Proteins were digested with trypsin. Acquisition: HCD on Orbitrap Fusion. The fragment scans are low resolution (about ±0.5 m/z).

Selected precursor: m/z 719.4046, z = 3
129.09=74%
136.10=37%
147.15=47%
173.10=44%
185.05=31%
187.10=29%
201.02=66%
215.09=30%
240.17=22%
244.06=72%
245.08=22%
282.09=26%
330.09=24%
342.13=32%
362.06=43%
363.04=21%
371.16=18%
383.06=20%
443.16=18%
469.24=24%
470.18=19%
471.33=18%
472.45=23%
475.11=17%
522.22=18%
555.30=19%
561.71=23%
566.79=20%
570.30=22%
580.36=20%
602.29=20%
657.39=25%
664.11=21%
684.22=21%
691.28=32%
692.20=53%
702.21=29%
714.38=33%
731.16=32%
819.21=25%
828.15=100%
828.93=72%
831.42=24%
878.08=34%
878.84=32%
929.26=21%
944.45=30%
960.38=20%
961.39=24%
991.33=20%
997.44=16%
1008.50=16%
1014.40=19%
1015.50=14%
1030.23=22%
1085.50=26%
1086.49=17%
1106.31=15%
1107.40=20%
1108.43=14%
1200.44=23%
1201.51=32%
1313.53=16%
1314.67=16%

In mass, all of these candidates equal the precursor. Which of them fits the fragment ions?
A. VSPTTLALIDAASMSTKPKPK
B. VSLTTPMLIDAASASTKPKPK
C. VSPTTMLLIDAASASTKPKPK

Answer B: VSLTTPMLIDAASASTKPKPK. Matched fragment ions of the b and y series: 4 for A, 14 for B and 11 for C.

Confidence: very strong, 99%
Peak assignments: 828.15: y16++, 129.09: y1-H2O, 244.06: y2, 147.15: y1, 714.38: y14++, 187.10: b2, 282.09: b3-H2O, 1085.50: y11, 657.39: y13++ or y19+++, 469.24: y4, 472.45: y9++, 1200.44: y12, 929.26: y18++, 1014.40: y10, 1086.49: y11 isotope, 1314.67: y13 isotope, 1313.53: y13, 1015.50: y10 isotope